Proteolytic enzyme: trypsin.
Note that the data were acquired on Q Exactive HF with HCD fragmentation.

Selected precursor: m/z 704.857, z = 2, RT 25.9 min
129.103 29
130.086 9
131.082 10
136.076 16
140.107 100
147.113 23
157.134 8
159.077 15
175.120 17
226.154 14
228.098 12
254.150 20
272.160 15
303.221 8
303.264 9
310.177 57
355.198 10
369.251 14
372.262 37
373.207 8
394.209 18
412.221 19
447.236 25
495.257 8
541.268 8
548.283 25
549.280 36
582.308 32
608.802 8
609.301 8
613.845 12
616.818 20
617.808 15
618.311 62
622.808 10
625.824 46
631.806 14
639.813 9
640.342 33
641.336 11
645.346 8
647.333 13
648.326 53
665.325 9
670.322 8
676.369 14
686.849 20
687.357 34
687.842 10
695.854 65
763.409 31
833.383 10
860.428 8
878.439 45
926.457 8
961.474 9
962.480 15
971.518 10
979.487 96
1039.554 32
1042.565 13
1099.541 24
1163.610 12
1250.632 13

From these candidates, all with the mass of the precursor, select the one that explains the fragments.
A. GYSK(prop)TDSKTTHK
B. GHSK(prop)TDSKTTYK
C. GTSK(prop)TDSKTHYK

It is C, GTSK(prop)TDSKTHYK.

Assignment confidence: 90%
Peaks accounted for: 129.103 = y1-H2O, 130.086 = y1-NH3, 131.082 = a2, 136.076 = immonium Y, 147.113 = y1, 159.077 = b2, 228.098 = b3-H2O, 254.150 = int. SK(prop)-H2O, 272.160 = int. SK(prop), 310.177 = y2, 373.207 = y6-H2O²⁺, 412.221 = b4-H2O, 447.236 = y3, 541.268 = b10-H2O²⁺, 548.283 = y4, 582.308 = y9²⁺, 616.818 = y10-H2O²⁺, 625.824 = y10²⁺, 631.806 = b11²⁺, 695.854 = prec-H2O²⁺, 763.409 = y6, 860.428 = y7-H2O, 878.439 = y7, 961.474 = y8-H2O, 962.480 = b9, 979.487 = y8, 1099.541 = b10, 1163.610 = y9, 1250.632 = y10